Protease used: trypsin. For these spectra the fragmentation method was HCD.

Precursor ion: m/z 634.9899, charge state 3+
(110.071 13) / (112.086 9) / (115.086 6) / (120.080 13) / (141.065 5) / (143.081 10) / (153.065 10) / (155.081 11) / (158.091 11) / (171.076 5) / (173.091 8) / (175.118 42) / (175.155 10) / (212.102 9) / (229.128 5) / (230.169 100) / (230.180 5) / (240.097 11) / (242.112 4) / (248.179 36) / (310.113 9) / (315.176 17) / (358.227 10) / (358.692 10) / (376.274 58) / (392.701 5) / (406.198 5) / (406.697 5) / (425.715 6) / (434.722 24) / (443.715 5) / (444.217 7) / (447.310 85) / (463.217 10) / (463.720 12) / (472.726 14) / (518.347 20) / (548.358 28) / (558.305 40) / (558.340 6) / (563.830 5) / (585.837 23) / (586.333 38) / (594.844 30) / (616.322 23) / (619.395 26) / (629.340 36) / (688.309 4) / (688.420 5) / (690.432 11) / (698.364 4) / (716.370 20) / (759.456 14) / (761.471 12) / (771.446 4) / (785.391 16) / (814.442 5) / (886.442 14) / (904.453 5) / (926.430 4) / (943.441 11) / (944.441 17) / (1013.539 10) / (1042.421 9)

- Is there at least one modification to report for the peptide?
  Yes, the peptide is modified: a TMT 6/10/11-plex tag on the N-terminus, phosphorylation on S12 and a TMT 6/10/11-plex tag on K16.

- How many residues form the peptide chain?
  Length: 16 residues.

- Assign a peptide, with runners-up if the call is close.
  [+229.1629]-GAAEASSTAAAS[+79.9663]ATAK[+229.1629] - very strong

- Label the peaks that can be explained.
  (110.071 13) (?) / (112.086 9) (?) / (115.086 6) (?) / (120.080 13) (?) / (141.065 5) (?) / (143.081 10) (?) / (153.065 10) (?) / (155.081 11) (?) / (158.091 11) (?) / (171.076 5) (?) / (173.091 8) (?) / (175.118 42) (?) / (175.155 10) (?) / (212.102 9) (?) / (229.128 5) (?) / (230.169 100) (tag ion) / (230.180 5) (?) / (240.097 11) (?) / (242.112 4) (?) / (248.179 36) (?) / (310.113 9) (?) / (315.176 17) (?) / (358.227 10) (b2) / (358.692 10) (?) / (376.274 58) (y1) / (392.701 5) (?) / (406.198 5) (?) / (406.697 5) (?) / (425.715 6) (?) / (434.722 24) (?) / (443.715 5) (?) / (444.217 7) (?) / (447.310 85) (y2) / (463.217 10) (?) / (463.720 12) (?) / (472.726 14) (?) / (518.347 20) (?) / (548.358 28) (y3) / (558.305 40) (b4) / (558.340 6) (?) / (563.830 5) (?) / (585.837 23) (?) / (586.333 38) (?) / (594.844 30) (?) / (616.322 23) (?) / (619.395 26) (y4) / (629.340 36) (b5) / (688.309 4) (?) / (688.420 5) (y5-H3PO4) / (690.432 11) (?) / (698.364 4) (b6-H2O) / (716.370 20) (b6) / (759.456 14) (y6-H3PO4) / (761.471 12) (?) / (771.446 4) (?) / (785.391 16) (b7-H2O) / (814.442 5) (?) / (886.442 14) (b8-H2O) / (904.453 5) (b8) / (926.430 4) (?) / (943.441 11) (?) / (944.441 17) (?) / (1013.539 10) (?) / (1042.421 9) (?)